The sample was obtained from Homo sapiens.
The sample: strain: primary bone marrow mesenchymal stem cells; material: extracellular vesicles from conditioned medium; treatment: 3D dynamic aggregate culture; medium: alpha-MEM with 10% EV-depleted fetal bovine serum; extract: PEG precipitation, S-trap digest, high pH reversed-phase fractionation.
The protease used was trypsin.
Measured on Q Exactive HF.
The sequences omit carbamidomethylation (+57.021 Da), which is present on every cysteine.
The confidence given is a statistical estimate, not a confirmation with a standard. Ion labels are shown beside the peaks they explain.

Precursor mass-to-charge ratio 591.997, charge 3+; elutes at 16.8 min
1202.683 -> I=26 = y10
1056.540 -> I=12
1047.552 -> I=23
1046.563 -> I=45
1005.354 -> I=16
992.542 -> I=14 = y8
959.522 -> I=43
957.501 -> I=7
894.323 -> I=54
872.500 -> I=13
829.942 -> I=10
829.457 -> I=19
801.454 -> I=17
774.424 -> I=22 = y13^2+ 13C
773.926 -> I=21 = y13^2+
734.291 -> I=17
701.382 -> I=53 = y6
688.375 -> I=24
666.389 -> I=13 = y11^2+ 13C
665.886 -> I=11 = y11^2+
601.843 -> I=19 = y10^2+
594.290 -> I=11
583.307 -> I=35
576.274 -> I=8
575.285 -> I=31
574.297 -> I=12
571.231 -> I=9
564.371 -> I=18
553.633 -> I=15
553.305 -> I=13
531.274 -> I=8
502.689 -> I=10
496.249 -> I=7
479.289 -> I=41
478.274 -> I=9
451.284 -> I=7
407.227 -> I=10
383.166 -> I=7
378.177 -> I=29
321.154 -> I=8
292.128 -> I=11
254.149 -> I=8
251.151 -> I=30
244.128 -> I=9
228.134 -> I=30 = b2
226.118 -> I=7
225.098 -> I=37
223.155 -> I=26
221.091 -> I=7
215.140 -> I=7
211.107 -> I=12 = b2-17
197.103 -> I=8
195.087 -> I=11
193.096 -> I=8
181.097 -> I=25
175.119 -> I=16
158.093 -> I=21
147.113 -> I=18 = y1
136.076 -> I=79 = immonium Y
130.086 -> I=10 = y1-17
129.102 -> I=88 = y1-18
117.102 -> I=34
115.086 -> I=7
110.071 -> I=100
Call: VQTDKPIYKPEQTVK [very likely]
PTMs: none
Molecular formula: C80H132N20O25
Calculated mass: 1772.9672 Da
Matched intensity: 30%
Bond coverage: 6 of 14
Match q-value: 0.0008
Species: Bos taurus
Measured neutral mass: 1772.969 Da